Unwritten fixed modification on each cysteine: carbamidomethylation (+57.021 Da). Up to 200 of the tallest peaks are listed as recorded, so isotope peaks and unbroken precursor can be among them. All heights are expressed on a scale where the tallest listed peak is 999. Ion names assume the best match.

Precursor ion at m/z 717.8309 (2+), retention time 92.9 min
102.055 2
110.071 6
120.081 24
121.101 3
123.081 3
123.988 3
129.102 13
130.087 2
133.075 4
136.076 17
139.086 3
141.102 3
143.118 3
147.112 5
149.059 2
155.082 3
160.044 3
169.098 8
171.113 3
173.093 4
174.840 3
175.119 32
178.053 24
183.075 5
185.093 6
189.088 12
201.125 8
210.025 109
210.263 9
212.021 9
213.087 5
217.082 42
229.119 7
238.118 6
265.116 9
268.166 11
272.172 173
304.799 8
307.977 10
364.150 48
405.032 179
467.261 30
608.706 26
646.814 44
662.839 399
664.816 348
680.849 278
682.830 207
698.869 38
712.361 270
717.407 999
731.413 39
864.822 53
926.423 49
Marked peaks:
* 175.119 = y1 +R
* 272.172 = y2 +P
* 712.361 = y6
* 217.082 = b2 +SE
* 364.150 = b3 +F
* 189.088 = a2
* 102.055 = E immonium
* 120.081 = F immonium
Putative IDs: {"SEFFPDPEVDPR": "high, 90%"}
Modified residues: none | Calculated mass: 1433.6463 Da | Share of listed intensity explained: 17% | Bond coverage: 5 of 11 | Protein: Endonuclease (CHLRE_08g362750v5, A0A2K3DGL6) | Protein's organism: Chlamydomonas reinhardtii | Neutral mass: 1433.647 Da

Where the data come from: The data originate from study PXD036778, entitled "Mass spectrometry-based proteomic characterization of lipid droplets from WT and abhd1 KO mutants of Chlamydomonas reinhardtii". Source organism: Chlamydomonas reinhardtii. Lipid droplets isolated by sucrose gradient flotation from French-press lysed N-starved cells, detergent and salt washed, trypsin digested, nanoLC-MS/MS on Q Exactive HF, label-free. Experimental condition: material: isolated lipid droplets; treatment: nitrogen starvation; genotype: abhd1-2 knockout. The sample was digested using trypsin. Instrument for these spectra: Q Exactive HF.